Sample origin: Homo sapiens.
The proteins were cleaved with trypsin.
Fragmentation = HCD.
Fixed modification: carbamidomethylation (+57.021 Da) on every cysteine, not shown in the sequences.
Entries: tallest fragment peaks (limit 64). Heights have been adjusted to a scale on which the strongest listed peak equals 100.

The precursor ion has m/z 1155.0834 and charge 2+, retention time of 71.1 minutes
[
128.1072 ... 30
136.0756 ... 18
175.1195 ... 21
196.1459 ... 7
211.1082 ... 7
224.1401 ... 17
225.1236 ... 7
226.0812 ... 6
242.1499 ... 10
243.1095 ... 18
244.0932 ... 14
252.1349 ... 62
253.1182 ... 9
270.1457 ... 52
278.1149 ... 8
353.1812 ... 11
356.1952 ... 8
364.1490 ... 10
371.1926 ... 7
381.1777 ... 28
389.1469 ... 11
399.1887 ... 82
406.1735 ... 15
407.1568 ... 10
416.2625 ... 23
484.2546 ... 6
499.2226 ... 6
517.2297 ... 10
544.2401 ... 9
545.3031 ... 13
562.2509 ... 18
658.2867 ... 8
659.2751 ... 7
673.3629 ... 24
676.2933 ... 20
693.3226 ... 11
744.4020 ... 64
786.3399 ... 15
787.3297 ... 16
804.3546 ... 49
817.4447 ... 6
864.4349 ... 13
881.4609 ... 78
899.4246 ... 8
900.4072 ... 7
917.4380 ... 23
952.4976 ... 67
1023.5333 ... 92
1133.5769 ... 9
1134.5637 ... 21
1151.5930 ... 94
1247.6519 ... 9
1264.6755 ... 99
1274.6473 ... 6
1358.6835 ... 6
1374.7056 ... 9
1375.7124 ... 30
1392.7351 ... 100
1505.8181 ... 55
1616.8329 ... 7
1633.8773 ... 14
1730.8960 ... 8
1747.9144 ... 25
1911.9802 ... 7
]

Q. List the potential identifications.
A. [+42.0106]-LNEYNQLQLQAAHAQEQIR, probability 0.99

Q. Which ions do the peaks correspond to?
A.
- a1, 128.1072
- immonium Y, 136.0756
- y1, 175.1195
- int. NE-H2O, 226.0812
- a2, 242.1499
- int. NQ, 243.1095
- int. NE, 244.0932
- b2-H2O, 252.1349
- b2-NH3, 253.1182
- b2, 270.1457
- int. YN, 278.1149
- int. NQL, 356.1952
- a3, 371.1926
- b3-H2O, 381.1777
- int. NEY-H2O, 389.1469
- b3, 399.1887
- int. YNQ, 406.1735
- int. NEY, 407.1568
- y3, 416.2625
- int. NQLQ, 484.2546
- b4-H2O, 544.2401
- y4, 545.3031
- b4, 562.2509
- b5-H2O, 658.2867
- y5, 673.3629
- b5, 676.2933
- y6, 744.4020
- b6-H2O, 786.3399
- b6-NH3, 787.3297
- b6, 804.3546
- y14++, 817.4447
- y7-NH3, 864.4349
- y7, 881.4609
- b7-H2O, 899.4246
- b7-NH3, 900.4072
- b7, 917.4380
- y8, 952.4976
- y9, 1023.5333
- y10-H2O, 1133.5769
- y10-NH3, 1134.5637
- y10, 1151.5930
- y11-NH3, 1247.6519
- y11, 1264.6755
- y12-NH3, 1375.7124
- y12, 1392.7351
- y13, 1505.8181
- y14, 1633.8773
- y15-NH3, 1730.8960
- y15, 1747.9144

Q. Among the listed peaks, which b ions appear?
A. b2, b3, b4, b5, b6 and b7.

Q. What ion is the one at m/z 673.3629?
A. The peak at m/z 673.3629 belongs to y5, i.e. the last 5 residues (QEQIR), charge 1+.

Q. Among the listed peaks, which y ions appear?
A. y1, y3, y4, y5, y6, y7, y8, y9, y10, y11, y12, y13, y14 and y15.

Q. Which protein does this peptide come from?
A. Alpha-S1-casein (CSN1S1, P47710), residues 106 to 124.